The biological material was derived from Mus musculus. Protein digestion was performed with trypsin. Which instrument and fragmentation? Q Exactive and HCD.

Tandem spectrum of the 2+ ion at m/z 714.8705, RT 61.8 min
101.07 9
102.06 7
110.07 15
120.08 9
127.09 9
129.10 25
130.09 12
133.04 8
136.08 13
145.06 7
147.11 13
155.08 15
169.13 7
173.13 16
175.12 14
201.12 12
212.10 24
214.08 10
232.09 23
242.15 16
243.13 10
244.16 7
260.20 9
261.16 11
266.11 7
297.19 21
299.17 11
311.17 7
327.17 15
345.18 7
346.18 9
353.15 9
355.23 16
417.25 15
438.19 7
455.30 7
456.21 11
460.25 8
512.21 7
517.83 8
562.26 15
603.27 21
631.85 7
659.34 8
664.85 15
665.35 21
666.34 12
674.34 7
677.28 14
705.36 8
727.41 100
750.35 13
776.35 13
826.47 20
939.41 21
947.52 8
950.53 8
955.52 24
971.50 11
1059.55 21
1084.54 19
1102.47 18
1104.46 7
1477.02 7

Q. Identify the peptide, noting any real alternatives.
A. {"SGSLEEVPNVGVNK": "99%"}

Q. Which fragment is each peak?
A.
| m/z | ion |
|---|---|
| 102.06 | Imm-E |
| 129.10 | y1-H2O |
| 130.09 | y1-NH3 |
| 145.06 | b2 |
| 147.11 | y1 |
| 214.08 | b3-H2O |
| 232.09 | b3 |
| 261.16 | y2 |
| 311.17 | internal VPN |
| 327.17 | b4-H2O |
| 345.18 | b4 |
| 417.25 | y4 |
| 456.21 | b5-H2O |
| 727.41 | y7 |
| 826.47 | y8 |
| 955.52 | y9 |